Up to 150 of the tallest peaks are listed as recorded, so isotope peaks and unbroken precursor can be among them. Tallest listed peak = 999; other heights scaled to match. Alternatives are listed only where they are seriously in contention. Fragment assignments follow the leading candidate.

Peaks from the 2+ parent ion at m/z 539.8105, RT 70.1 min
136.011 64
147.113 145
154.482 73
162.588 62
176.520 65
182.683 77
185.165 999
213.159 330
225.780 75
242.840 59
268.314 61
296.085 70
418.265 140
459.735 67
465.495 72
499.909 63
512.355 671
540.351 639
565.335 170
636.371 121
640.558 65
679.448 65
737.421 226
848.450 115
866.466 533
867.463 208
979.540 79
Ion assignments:
mz,ion
147.11,y1
418.27,y4
565.34,y5
636.37,y6
737.42,y7
866.47,y8
979.54,y9
213.16,b2
848.45,y8-H2O
185.17,a2
867.46,y8 13C
Suggested sequence: VIETAFSALK (0.99)
Modifications: none | Chemical formula: C50H83N11O15 | Monoisotopic mass: 1077.6070 Da | Error: -0.5 ppm | Protein match: Transcription-associated protein 1 isoform X1 (LOC113501572, A0A7E5WD32) | Protein positions: 954-963 | Stretches of unproven order: S7-L9

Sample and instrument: The biological material was derived from Trichoplusia ni. The protease used was trypsin. Mass spectrometer Orbitrap Exploris 480, fragmentation HCD.